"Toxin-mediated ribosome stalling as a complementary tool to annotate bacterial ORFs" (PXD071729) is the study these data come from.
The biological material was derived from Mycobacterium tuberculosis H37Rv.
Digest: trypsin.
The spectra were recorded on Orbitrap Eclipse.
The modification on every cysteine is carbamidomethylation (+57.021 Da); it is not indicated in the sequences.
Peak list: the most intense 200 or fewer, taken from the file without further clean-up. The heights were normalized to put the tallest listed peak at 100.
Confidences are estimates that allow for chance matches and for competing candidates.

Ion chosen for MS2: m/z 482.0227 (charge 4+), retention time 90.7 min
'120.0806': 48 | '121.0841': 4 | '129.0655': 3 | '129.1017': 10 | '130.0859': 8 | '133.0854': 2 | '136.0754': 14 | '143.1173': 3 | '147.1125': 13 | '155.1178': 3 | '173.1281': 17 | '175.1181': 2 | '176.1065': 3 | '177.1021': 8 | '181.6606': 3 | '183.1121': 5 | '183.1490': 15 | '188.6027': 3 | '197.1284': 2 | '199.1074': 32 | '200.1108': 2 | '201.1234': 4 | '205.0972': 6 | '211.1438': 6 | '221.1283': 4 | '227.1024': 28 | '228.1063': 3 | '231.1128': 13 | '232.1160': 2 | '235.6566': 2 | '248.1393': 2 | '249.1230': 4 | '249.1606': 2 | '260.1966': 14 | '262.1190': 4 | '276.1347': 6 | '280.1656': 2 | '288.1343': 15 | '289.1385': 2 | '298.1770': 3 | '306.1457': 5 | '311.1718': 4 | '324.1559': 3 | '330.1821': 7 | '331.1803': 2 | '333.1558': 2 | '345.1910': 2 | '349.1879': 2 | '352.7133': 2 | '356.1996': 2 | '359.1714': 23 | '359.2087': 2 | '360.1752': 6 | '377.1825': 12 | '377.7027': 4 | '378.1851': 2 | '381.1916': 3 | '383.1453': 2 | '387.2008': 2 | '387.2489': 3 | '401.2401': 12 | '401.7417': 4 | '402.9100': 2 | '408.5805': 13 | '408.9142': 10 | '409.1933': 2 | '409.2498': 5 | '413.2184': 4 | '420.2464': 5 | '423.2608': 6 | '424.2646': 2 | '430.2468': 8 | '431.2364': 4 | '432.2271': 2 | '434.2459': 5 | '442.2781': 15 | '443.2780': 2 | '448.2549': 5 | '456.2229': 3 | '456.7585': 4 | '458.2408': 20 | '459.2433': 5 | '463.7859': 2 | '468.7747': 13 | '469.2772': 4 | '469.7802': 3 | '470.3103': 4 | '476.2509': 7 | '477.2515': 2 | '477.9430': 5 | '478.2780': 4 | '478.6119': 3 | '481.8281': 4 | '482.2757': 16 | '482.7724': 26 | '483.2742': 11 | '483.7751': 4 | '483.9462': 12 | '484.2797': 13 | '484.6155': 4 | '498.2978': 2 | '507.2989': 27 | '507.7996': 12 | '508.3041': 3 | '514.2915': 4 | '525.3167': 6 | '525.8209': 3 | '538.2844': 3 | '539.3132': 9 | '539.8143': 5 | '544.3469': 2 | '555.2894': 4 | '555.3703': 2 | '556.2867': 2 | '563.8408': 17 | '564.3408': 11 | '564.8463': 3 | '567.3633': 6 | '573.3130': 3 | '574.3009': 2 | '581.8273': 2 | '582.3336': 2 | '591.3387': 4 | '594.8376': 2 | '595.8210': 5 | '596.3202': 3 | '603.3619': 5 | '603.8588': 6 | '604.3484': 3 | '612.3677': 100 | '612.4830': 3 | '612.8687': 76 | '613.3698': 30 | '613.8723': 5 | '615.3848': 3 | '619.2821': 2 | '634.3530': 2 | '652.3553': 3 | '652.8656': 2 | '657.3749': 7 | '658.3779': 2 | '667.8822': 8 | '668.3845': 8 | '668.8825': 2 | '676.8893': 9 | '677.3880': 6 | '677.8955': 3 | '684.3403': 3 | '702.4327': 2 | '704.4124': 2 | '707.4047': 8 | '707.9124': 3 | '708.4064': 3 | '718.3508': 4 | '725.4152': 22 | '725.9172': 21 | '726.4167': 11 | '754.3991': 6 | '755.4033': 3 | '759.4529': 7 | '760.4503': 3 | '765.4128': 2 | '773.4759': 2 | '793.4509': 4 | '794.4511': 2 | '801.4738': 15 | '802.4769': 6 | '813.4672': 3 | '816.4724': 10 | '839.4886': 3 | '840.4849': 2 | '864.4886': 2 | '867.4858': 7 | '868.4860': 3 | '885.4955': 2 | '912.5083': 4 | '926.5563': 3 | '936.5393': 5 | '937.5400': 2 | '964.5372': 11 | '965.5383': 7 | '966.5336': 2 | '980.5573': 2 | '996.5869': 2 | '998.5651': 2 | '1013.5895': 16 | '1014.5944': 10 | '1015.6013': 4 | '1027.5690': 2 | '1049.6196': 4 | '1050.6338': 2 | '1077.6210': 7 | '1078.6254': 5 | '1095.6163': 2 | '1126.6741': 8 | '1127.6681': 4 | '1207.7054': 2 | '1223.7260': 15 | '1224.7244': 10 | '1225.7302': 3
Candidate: AGFTVPEPLSLRPHYIK
Confidence: 0.99
Could also be: none
Chemical formula: C91H141N23O23 | Intensity explained: 68% | Species: Mycobacterium tuberculosis | Measured neutral mass: 1924.062 Da | Order not shown by the fragments: A1-G2, P13-H14
Marked peaks:
612.3677,y_10 2+
612.8687,y_10 2+ iso1
120.0806,F immonium
199.1074,internal-PE-CO
613.3698,y_10 2+ iso2
227.1024,internal-PE
507.2989,y_8 2+
359.1714,b_4-H2O
725.4152,y_12 2+
725.9172,y_12 2+ iso1
458.2408,b_5-H2O
173.1281,internal-TV-CO
563.8408,y_9 2+
1013.5895,y_8
183.1490,internal-PL-CO
288.1343,internal-GFT-H2O
1223.7260,y_10
136.0754,Y immonium
260.1966,y_2
231.1128,internal-FT-H2O
147.1125,y_1
408.5805,y_10 3+
484.2797,y_12 3+ iso1
507.7996,y_8 2+ iso1
377.1825,b_4
483.9462,y_12 3+
564.3408,y_9 2+ iso1
726.4167,y_12 2+ iso2
816.4724,y_14-H2O 2+
408.9142,y_10 3+ iso1
1014.5944,y_8 iso1
129.1017,y_1-H2O
1224.7244,y_10 iso1
676.8893,y_11 2+
668.3845,y_11-H2O 2+ iso1
130.0859,y_1-NH3
667.8822,y_11-H2O 2+
177.1021,internal-GF-CO
1126.6741,y_9
476.2509,b_5
657.3749,y_5
677.3880,y_11 2+ iso1
211.1438,internal-PL
603.8588,y_10-NH3 2+
276.1347,b_3
423.2608,y_3
567.3633,internal-PLSLR
360.1752,b_4-H2O iso1
205.0972,internal-GF
459.2433,b_5-H2O iso1
306.1457,internal-GFT
603.3619,y_10-H2O 2+
613.8723,y_10 2+ iso3
448.2549,a_5
409.2498,y_10 3+ iso2
183.1121,internal-TV-H2O
1127.6681,y_9 iso1
221.1283,internal-FT-CO
555.2894,b_6-H2O
121.0841,F immonium iso1
484.6155,y_12 3+ iso2
249.1230,internal-FT
1015.6013,y_8 iso2
201.1234,internal-TV
470.3103,internal-LSLR
1225.7302,y_10 iso2
564.8463,y_9 2+ iso2
228.1063,internal-PE iso1
813.4672,y_6
129.0655,b_2
926.5563,y_7
684.3403,b_7-H2O
508.3041,y_8 2+ iso2
298.1770,internal-TVP
324.1559,internal-PEP
677.8955,y_11 2+ iso2
200.1108,internal-PE-CO iso1
349.1879,a_4
197.1284,internal-VP
378.1851,b_4 iso1
232.1160,internal-FT-H2O iso1
668.8825,y_11-H2O 2+ iso2
424.2646,y_3 iso1
658.3779,y_5 iso1
289.1385,internal-GFT-H2O iso1
463.7859,y_7 2+
280.1656,internal-TVP-H2O
477.2515,b_5 iso1
248.1393,a_3
498.2978,y_8-H2O 2+